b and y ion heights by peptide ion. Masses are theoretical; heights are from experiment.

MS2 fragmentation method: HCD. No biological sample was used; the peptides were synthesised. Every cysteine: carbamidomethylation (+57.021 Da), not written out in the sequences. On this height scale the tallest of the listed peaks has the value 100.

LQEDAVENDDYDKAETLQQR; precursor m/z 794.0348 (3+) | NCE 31
175.119 Th / 17 "y_1";
242.150 Th / 100 "b_2";
303.178 Th / 15 "y_2";
371.193 Th / 13 "b_3";
431.236 Th / 24 "y_3";
486.219 Th / 7 "b_4";
487.275 Th / 10 "y_8²⁺";
544.320 Th / 17 "y_4";
544.788 Th / 5 "y_9²⁺";
557.257 Th / 6 "b_5";
626.320 Th / 9 "y_10²⁺";
645.368 Th / 47 "y_5";
656.325 Th / 2 "b_6";
683.833 Th / 17 "y_11²⁺";
741.347 Th / 12 "y_12²⁺";
774.410 Th / 47 "y_6";
798.368 Th / 39 "y_13²⁺";
845.448 Th / 71 "y_7";
862.890 Th / 75 "y_14²⁺";
868.368 Th / 2 "b_15²⁺";
912.424 Th / 52 "y_15²⁺";
947.943 Th / 46 "y_16²⁺";
973.543 Th / 40 "y_8";
1005.456 Th / 53 "y_17²⁺";
1069.977 Th / 96 "y_18²⁺";
1088.569 Th / 27 "y_9";
1134.007 Th / 3 "y_19²⁺";
1251.633 Th / 21 "y_10";
1366.660 Th / 17 "y_11";
1481.687 Th / 9 "y_12";
1595.730 Th / 13 "y_13";
1724.772 Th / 12 "y_14"

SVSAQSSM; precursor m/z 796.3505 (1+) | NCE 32
150.058 Th / 30 "y_1";
187.108 Th / 100 "b_2";
237.090 Th / 39 "y_2";
274.140 Th / 52 "b_3";
345.177 Th / 32 "b_4";
452.181 Th / 28 "y_4";
473.235 Th / 39 "b_5";
560.267 Th / 23 "b_6"

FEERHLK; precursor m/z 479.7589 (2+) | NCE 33
147.113 Th / 100 "y_1";
260.197 Th / 25 "y_2";
277.118 Th / 19 "b_2";
341.703 Th / 29 "y_5²⁺";
350.164 Th / 24 "b_5²⁺";
397.256 Th / 8 "y_3";
406.225 Th / 15 "y_6²⁺";
406.706 Th / 10 "b_6²⁺";
553.357 Th / 13 "y_4";
562.262 Th / 63 "b_4";
682.399 Th / 54 "y_5";
699.321 Th / 96 "b_5";
811.442 Th / 59 "y_6";
812.405 Th / 56 "b_6"

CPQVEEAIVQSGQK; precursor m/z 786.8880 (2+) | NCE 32
147.113 Th / 17 "y_1";
258.091 Th / 27 "b_2";
332.193 Th / 19 "y_3";
386.149 Th / 100 "b_3";
419.225 Th / 52 "y_4";
485.218 Th / 29 "b_4";
547.283 Th / 40 "y_5";
614.260 Th / 11 "b_5";
646.352 Th / 55 "y_6";
658.346 Th / 2 "y_12²⁺";
706.873 Th / 16 "y_13²⁺";
743.303 Th / 3 "b_6";
759.436 Th / 25 "y_7";
814.340 Th / 13 "b_7";
830.473 Th / 28 "y_8";
927.424 Th / 10 "b_8";
959.516 Th / 32 "y_9";
1088.558 Th / 71 "y_10";
1187.627 Th / 37 "y_11";
1315.685 Th / 11 "y_12"